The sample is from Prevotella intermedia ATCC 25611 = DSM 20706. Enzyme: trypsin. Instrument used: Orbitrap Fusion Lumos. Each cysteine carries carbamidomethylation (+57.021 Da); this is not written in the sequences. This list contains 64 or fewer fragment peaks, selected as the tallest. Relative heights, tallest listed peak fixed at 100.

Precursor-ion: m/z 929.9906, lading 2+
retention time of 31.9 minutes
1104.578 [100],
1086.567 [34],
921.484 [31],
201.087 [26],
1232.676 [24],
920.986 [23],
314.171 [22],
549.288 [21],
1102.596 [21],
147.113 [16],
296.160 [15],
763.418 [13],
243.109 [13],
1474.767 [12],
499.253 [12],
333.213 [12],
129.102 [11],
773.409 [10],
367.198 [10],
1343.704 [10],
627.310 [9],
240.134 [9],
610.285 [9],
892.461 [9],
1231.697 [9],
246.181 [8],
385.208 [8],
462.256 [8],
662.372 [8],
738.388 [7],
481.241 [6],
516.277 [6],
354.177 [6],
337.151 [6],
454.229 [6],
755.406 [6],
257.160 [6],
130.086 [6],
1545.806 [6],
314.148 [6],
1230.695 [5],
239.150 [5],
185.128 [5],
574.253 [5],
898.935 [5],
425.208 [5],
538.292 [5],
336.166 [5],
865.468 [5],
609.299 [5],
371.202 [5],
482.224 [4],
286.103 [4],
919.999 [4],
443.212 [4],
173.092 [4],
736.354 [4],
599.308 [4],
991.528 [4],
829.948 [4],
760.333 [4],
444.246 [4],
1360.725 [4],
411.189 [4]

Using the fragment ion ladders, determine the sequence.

With a charge of 2+, the precursor at m/z 929.9906 amounts to 1857.967 Da as a neutral molecule.

For the y series, read from the C-terminus and start from water plus a proton (19.018):
y1 147.113: +128.095 = K
y2 246.181: +99.068 = V
y3 333.213: +87.032 = S
y4 462.256: +129.043 = E
y5 549.288: +87.032 = S
y6 662.372: +113.084 = L/I
y7 763.418: +101.046 = T
y8 892.461: +129.043 = E
y9 991.528: +99.067 = V
y10 1104.578: +113.050 = P(+15.99)
y11 1232.676: +128.098 = K
y12 1360.725: +128.049 = Q
y13 1474.767: +114.042 = N
y14 1545.806: +71.039 = A
Going from the last y ion to the whole peptide (MH+): 313.17 = an unresolved gap

b series, read from the N-terminus, beginning at a proton (1.007):
b2 201.087: +200.080 = a gap that fits A + E (order open)
b3 314.171: +113.084 = L/I
b4 385.208: +71.037 = A
b5 499.253: +114.045 = N
b6 627.310: +128.057 = Q
b7 755.406: +128.096 = K

Result: [200.080 Da]LANQKP[Oxidation]VETLSESVK, incomplete where a mass is shown. L is written for L/I.

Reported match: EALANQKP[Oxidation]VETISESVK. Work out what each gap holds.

- EA: calculated 200.080, observed 200.080
Its calculated mass is 1857.968 Da, and the precursor gives 1857.967.

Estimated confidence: fairly confident
Peaks accounted for:
y1-H2O	129.102
y1-NH3	130.086
y1	147.113
a2	173.092
int. AL	185.128
b2	201.087
int. NQ	243.109
y2	246.181
int. QK	257.160
b3-H2O	296.160
int. ANQ	314.148
b3	314.171
y3	333.213
b4-H2O	367.198
int. NQK	371.202
b4	385.208
int. P[Oxidation]VET	443.212
y4-H2O	444.246
y4	462.256
b5-H2O	481.241
b5-NH3	482.224
b5	499.253
y5	549.288
b11 2+	599.308
b6-H2O	609.299
b6-NH3	610.285
b6	627.310
y6	662.372
b7	755.406
y7	763.418
y14 2+	773.409
y15 2+	829.948
y16 2+	865.468
y8	892.461
p-H2O 2+	920.986
p-NH3 2+	921.484
y9	991.528
y10-H2O	1086.567
y10	1104.578
y11	1232.676
y12-NH3	1343.704
y12	1360.725
y13	1474.767
y14	1545.806